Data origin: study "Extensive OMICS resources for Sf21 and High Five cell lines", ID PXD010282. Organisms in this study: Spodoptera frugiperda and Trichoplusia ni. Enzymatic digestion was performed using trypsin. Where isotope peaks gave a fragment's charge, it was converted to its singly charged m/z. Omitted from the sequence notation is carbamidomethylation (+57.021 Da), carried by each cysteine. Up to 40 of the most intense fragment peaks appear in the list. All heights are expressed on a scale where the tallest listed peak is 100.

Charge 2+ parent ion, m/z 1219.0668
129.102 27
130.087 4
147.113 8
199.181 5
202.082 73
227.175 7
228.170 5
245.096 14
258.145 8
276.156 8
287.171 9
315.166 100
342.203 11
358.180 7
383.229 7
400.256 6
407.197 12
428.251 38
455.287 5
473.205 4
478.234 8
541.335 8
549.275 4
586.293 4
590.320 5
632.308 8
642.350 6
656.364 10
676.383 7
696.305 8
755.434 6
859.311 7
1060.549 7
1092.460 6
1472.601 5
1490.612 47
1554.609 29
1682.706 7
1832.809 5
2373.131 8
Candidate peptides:
  SNIILDVKPWDDETDM(ox)AAMEK (0.99)
Molecular formula: C104H165N25O38S2 | Theoretical neutral mass: 2436.1189 Da | Precursor mass error: +0.1 ppm | Protein match: Probable elongation factor 1-delta isoform X1 (LOC118279562, A0A2H1WYK3) | Taxon: Spodoptera frugiperda | Observed mass: 2436.119 Da | Order not shown by the fragments: S1-N2, P9-D15
Peak identities: y1-H2O = 129.102 | y1-NH3 = 130.087 | y1 = 147.113 | internal II-CO = 199.181 | b2 = 202.082 | internal II = 227.175 | internal VK = 228.170 | y2-H2O = 258.145 | y2 = 276.156 | a3 = 287.171 | b3 = 315.166 | internal ILD = 342.203 | a4 = 400.256 | y3 = 407.197 | b4 = 428.251 | internal IILD = 455.287 | y4 = 478.234 | b5 = 541.335 | y5 = 549.275 | y6-CH4SO = 632.308 | b6 = 656.364 | y6 = 696.305 | b7 = 755.434 | y10-CH4SO = 1092.460 | y13-CH4SO = 1490.612 | y13 = 1554.609 | y14 = 1682.706 | y16-CH4SO = 1832.809